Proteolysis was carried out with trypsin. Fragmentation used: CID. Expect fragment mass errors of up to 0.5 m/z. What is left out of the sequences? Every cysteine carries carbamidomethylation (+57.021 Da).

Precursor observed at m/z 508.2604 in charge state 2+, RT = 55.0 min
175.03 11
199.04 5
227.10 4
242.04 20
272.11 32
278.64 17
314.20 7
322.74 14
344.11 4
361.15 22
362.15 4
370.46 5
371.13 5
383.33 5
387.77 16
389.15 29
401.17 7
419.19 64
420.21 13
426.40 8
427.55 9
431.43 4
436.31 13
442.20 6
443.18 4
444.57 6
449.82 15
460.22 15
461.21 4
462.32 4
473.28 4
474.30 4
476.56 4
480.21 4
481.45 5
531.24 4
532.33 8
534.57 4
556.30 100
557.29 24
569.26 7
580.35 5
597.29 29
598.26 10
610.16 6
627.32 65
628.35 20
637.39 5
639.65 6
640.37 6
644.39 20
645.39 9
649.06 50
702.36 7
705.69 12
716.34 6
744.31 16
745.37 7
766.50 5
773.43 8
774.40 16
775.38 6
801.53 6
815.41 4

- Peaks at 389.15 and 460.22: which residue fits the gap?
  Observed 71.07, residue mass 71.04, matched to alanine (A).

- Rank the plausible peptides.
  #1 [+27.9949]-VNFAHFPR - 0.90

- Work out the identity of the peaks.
  y1: 175.03
b2: 242.04
y2: 272.11
y4^2+: 278.64
a3: 361.15
b3-18: 371.13
y6^2+: 387.77
b3: 389.15
y3-18: 401.17
y3: 419.19
y3 isotope: 420.21
b4-18: 442.20
b4: 460.22
b4 isotope: 461.21
y4: 556.30
y4 isotope: 557.29
a5: 569.26
b5: 597.29
b5 isotope: 598.26
y5: 627.32
y5 isotope: 628.35
a6: 716.34
b6: 744.31
b6 isotope: 745.37
y6: 774.40
y6 isotope: 775.38

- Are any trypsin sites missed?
  No.

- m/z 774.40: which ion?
  The signal at m/z 774.40 is annotated y6: the last 6 residues (FAHFPR), charge 1+.

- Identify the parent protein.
  Leucine-rich repeat transmembrane neuronal protein 1 (Lrrtm1, Q8K377, Mus musculus), residues 224 to 231 (other genes whose proteins hold it: 1).